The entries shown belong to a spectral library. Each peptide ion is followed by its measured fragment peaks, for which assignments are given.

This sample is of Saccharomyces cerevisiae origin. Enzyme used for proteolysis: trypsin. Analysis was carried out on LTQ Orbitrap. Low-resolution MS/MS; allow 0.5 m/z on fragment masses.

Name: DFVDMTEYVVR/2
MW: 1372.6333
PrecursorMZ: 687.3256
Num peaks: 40
235.2 5 a2
263.1 16 b2
274.4 6 y2
284.4 4
362.2 5 b3
373.2 6 y3
418.5 5
458.3 26
459.4 5
536.5 11 y4
568.2 5
592.9 5
608.3 16 b5
612.4 4
614.6 3
646.4 3
657.9 5
660.5 3
665.5 21 y5
668.4 24
669.4 41
670.1 3
673.1 4
675.4 4
678.5 76 prec-H2O++
679.5 6
709.3 7 b6
766.7 44 y6
770.1 7
838.4 4 b7
853.5 3
897.6 21 y7
983.6 3
995.0 5
1001.4 5 b8
1012.5 100 y8
1013.1 4
1100.5 36 b9
1111.5 30 y9
1199.5 39 b10
Confidence: secure, 99%